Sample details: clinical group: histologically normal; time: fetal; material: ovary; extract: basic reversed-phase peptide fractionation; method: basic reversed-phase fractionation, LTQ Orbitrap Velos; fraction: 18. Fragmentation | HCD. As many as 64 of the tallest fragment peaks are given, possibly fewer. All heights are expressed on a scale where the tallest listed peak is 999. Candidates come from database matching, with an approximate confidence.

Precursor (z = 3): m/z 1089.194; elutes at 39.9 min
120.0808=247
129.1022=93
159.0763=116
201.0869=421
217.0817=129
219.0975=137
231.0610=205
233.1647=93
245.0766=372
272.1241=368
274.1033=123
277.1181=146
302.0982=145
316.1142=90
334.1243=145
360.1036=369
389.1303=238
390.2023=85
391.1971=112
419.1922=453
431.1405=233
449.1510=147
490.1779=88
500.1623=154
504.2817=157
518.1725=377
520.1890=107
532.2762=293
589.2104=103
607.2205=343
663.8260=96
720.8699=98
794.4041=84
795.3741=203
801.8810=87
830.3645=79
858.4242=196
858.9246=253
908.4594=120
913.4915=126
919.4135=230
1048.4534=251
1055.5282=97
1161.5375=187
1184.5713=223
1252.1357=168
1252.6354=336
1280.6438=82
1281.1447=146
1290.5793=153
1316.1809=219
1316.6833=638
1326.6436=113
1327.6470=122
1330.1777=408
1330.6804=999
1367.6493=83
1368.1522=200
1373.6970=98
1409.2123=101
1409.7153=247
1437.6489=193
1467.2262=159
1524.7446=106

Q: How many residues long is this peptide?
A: It has 29 residues.

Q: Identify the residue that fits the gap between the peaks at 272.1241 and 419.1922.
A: Observed difference: 147.0681. Matching residue: phenylalanine (F). Residue mass: 147.0684.

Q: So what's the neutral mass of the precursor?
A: The value is 3264.560 Da, the product of (m/z − 1.00728) and 3.

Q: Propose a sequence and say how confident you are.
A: GDVFIPRQPSNDLFEIFEIERGVSADDEA
Estimated confidence: confident

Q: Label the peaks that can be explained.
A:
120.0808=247 [F immonium]
129.1022=93 [?]
159.0763=116 [int(SA)]
201.0869=421 [y(2)-H2O+]
217.0817=129 [int(DE-CO)]
219.0975=137 [y(2)+]
231.0610=205 [int(DD)]
233.1647=93 [?]
245.0766=372 [int(DE)]
272.1241=368 [b(3)+]
274.1033=123 [int(SAD)]
277.1181=146 [int(FE)]
302.0982=145 [int(ADD)]
316.1142=90 [y(3)-H2O+]
334.1243=145 [y(3)+]
360.1036=369 [int(DDE)]
389.1303=238 [int(SADD)]
390.2023=85 [int(LFE)]
391.1971=112 [a(4)+]
419.1922=453 [b(4)+]
431.1405=233 [y(4)-H2O+]
449.1510=147 [y(4)+]
490.1779=88 [?]
500.1623=154 [?]
504.2817=157 [a(5)+]
518.1725=377 [?]
520.1890=107 [y(5)+]
532.2762=293 [b(5)+]
589.2104=103 [y(6)-H2O+]
607.2205=343 [y(6)+]
663.8260=96 [b(12)++]
720.8699=98 [?]
794.4041=84 [?]
795.3741=203 [?]
801.8810=87 [?]
830.3645=79 [?]
858.4242=196 [b(15)++]
858.9246=253 [b(15)++ iso1]
908.4594=120 [?]
913.4915=126 [b(8)+]
919.4135=230 [y(9)+]
1048.4534=251 [y(10)+]
1055.5282=97 [?]
1161.5375=187 [y(11)+]
1184.5713=223 [?]
1252.1357=168 [b(21)++]
1252.6354=336 [b(21)++ iso1]
1280.6438=82 [b(22)++]
1281.1447=146 [b(22)++ iso1]
1290.5793=153 [y(12)+]
1316.1809=219 [?]
1316.6833=638 [?]
1326.6436=113 [b(12)+]
1327.6470=122 [b(12)+ iso1]
1330.1777=408 [b(23)++]
1330.6804=999 [b(23)++ iso1]
1367.6493=83 [y(24)++]
1368.1522=200 [y(24)++ iso1]
1373.6970=98 [b(24)++]
1409.2123=101 [b(25)++]
1409.7153=247 [b(25)++ iso1]
1437.6489=193 [y(13)+]
1467.2262=159 [?]
1524.7446=106 [?]

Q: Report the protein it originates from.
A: Nephronectin (NPNT, Q6UXI9), residues 383 to 411.

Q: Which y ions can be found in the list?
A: y2, y3, y4, y5, y6, y9, y10, y11, y12, y13 and y24.

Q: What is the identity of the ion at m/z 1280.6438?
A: m/z 1280.6438: b(22)++, the first 22 residues (GDVFIPRQPSNDLFEIFEIERG), charge 2+.

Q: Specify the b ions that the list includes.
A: b3, b4, b5, b8, b12, b15, b21, b22, b23, b24 and b25.